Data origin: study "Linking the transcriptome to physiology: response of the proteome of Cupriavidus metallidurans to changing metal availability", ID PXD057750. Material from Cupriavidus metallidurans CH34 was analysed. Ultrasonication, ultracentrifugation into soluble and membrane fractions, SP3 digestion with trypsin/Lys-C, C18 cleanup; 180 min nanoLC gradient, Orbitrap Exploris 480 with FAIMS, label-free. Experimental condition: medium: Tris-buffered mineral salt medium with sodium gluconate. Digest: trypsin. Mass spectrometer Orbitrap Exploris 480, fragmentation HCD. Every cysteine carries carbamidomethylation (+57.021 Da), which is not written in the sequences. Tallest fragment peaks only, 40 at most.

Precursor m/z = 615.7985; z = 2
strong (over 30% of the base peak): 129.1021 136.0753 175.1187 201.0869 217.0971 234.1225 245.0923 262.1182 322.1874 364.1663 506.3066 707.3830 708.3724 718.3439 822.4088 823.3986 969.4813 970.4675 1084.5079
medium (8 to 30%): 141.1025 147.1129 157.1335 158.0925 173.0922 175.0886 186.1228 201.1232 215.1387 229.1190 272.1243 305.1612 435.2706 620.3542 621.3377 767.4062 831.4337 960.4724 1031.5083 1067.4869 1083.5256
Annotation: 175.1187 y1 +R | 322.1874 y2 +F | 435.2706 y3 +L | 506.3066 y4 +A | 620.3542 y5 +N | 707.3830 y6 +S | 822.4088 y7 +D | 969.4813 y8 +F | 1083.5256 y9 +N | 262.1182 b2 +FN | 158.0925 y1-NH3 | 305.1612 y2-NH3 | 245.0923 b2-NH3 | 234.1225 a2
Suggested sequence: FNFDSNALFR
Match confidence: near certain
Close rivals: -
Modifications: none
Monoisotopic mass: 1229.5829 Da
Error: -0.4 ppm
Bonds covered: 9 of 9